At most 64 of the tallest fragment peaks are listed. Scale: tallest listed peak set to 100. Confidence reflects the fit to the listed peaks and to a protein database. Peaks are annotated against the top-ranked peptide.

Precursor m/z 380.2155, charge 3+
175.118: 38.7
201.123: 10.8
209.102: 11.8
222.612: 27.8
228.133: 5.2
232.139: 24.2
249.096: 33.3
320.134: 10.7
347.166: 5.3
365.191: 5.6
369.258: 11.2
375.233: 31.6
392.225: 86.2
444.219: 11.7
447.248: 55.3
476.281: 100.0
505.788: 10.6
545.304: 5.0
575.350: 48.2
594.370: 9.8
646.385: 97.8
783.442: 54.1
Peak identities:
y1	175.118
int. VT	201.123
int. HA	209.102
b3	228.133
int. VQH	365.191
y3	375.233
y7²⁺	392.225
y8-H2O²⁺	447.248
y4	476.281
y9²⁺	505.788
y5	575.350
y6	646.385
y7	783.442
Call: GAVQHAVTSLR
P(correct): 0.99
Elemental formula: C48H83N17O15
Calculated mass: 1137.6255 Da
Mass error: -0.7 ppm
Explained intensity: 80%
Backbone bonds with an ion: 8 of 10
Neutral mass: 1137.625 Da
Residues the ladder does not order: G1-A2, S9-L10

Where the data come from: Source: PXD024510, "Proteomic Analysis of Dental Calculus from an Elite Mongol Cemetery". Sample conditions: organism: Homo sapiens; material: dental calculus (archaeological); extract: SP3 protein extraction, trypsin digest. Digestion: trypsin. Spectrometer: Q Exactive.